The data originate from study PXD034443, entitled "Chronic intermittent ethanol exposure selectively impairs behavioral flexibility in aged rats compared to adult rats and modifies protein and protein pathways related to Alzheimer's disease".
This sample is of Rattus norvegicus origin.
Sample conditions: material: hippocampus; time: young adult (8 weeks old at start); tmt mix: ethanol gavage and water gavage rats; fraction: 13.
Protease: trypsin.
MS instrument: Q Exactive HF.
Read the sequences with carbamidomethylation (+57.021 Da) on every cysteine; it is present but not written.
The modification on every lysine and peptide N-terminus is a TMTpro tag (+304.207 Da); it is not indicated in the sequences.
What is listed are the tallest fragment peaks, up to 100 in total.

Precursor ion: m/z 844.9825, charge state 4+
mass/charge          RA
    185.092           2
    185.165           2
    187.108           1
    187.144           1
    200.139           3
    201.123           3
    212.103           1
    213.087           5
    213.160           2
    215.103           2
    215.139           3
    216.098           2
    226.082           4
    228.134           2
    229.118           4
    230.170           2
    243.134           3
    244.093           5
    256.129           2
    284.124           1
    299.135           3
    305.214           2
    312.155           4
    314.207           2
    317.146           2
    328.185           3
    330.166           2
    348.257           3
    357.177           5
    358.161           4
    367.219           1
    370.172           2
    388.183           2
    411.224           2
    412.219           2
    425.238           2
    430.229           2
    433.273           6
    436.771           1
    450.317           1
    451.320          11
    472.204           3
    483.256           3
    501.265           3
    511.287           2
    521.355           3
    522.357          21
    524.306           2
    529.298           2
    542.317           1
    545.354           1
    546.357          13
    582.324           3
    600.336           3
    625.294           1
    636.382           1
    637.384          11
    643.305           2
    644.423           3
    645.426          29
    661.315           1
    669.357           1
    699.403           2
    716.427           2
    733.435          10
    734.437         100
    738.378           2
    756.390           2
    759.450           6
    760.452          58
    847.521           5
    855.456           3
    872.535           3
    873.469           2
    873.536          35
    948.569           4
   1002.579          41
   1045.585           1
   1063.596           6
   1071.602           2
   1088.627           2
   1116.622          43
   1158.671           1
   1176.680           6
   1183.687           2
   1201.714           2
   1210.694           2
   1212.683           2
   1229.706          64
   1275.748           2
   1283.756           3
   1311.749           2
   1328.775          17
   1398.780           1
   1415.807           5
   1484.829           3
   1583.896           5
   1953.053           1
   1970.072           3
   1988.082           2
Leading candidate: QLVDLENLVSSVASQTLVLDTLPDAK
Conf.: firm, 99%
Mods: only the fixed ones
Elemental formula: C137[13C]14H256N32[15N]4O49
Calculated mass: 3375.8998 Da
Error: +0.3 ppm
Explained intensity: 86%
Bonds covered: 19 of 25
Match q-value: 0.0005
Protein: Regulator of G-protein signaling 14 (Rgs14, O08773)
Location: 422-447
Taxon: Rattus norvegicus
Precursor neutral mass: 3375.901 Da
Identified fragments: 185.09 (PD-CO internal), 185.17 (LV-CO internal), 187.11 (VS internal), 187.14 (TL-CO internal), 200.14 (NL-CO internal), 201.12 (DL-CO internal), 213.09 (PD internal), 213.16 (LV internal), 215.10 (VD internal), 215.14 (TL internal), 216.10 (SQ internal), 226.08 (EN-H2O internal), 228.13 (NL internal), 229.12 (DL internal), 243.13 (LE internal), 244.09 (EN internal), 284.12 (PDA internal), 299.14 (SQT-H2O internal), 305.21 (tag ion), 312.16 (LDT-H2O internal), 314.21 (TLV internal), 317.15 (SQT internal), 328.19 (LVD internal), 330.17 (LDT internal), 357.18 (LEN internal), 358.16 (DLE internal), 388.18 (ASQT internal), 430.23 (SQTL internal), 433.27 (b1), 451.32 (y1), 472.20 (DLEN internal), 522.36 (y2), 546.36 (b2), 637.38 (y3), 645.43 (b3), 716.43 (y4-H2O), 734.44 (y4), 760.45 (b4), 847.52 (y5), 873.54 (b5), 948.57 (y6), 1002.58 (b6), 1045.59 (y7-H2O), 1063.60 (y7), 1088.63 (a7), 1116.62 (b7), 1158.67 (y8-H2O), 1176.68 (y8), 1201.71 (a8), 1212.68 (b8-NH3), 1229.71 (b8), 1275.75 (y9), 1311.75 (b9-NH3), 1328.78 (b9), 1398.78 (b10-NH3), 1415.81 (b10), 1484.83 (b11-H2O), 1583.90 (b12-H2O)